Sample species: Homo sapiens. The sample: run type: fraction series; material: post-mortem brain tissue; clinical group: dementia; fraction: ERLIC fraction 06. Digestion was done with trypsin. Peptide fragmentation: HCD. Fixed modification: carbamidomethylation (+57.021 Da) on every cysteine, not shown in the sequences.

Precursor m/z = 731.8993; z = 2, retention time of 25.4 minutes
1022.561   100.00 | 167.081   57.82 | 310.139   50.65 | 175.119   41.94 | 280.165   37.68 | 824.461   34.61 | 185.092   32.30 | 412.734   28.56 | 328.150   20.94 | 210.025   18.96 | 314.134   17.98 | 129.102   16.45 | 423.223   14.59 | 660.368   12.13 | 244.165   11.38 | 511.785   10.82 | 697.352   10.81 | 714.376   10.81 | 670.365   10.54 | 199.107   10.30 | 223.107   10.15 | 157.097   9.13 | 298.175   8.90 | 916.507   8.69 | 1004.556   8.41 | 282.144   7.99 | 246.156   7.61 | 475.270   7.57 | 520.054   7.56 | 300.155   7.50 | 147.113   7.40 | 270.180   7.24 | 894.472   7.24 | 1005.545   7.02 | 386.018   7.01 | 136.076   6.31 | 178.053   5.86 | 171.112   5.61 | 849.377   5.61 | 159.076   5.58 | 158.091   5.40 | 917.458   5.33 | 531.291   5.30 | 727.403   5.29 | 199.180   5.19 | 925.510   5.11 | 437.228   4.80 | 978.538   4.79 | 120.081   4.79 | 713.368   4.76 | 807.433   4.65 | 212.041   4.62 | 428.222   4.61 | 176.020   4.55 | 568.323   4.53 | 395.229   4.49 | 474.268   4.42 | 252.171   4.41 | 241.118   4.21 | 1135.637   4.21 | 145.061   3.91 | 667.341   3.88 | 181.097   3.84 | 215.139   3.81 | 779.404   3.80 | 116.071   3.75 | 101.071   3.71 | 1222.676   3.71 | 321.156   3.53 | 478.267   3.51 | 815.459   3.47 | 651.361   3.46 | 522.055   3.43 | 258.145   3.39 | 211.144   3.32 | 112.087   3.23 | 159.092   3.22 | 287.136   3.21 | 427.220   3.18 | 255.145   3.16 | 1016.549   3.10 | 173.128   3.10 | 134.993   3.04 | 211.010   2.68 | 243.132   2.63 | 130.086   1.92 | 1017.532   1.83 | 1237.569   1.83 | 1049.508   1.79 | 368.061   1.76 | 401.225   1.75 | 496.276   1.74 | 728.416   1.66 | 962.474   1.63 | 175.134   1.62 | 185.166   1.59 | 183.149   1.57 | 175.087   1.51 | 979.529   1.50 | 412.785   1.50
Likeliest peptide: [+42.0106]-TPSLPTPPTREPK
Certainty: firm
Mods: acetylation on the N-terminus
Elemental formula: C65H107N17O21
Precursor mass error: +0.9 ppm
Explained intensity: 62%
Species: Homo sapiens
Peak identities: y1 at 147.113, y2 at 244.165, y6 at 727.403, y7 at 824.461, y7(2+) at 412.734, y8 at 925.510, y9 at 1022.561, y9(2+) at 511.785, y10 at 1135.637, y10(2+) at 568.323, y11 at 1222.676, y12(2+) at 660.368, b2 at 241.118, b3 at 328.150, y1-H2O at 129.102, y1-NH3 at 130.086, y7-NH3 at 807.433, y9-H2O at 1004.556, y9-NH3 at 1005.545, y12-H2O(2+) at 651.361, b2-H2O at 223.107, b3-H2O at 310.139, b4-H2O at 423.223, a1 at 116.071, a3 at 300.155, int PS-CO at 157.097, int PS-H2O at 167.081, int PT-CO at 171.112, int PT-H2O at 181.097, int LP-CO at 183.149, int PS at 185.092, int PT at 199.107, int LP at 211.144, int PSL-H2O at 280.165, int PSL at 298.175, int PSLP at 395.229, int PSLPT at 496.276, imm. R-NH3 at 112.087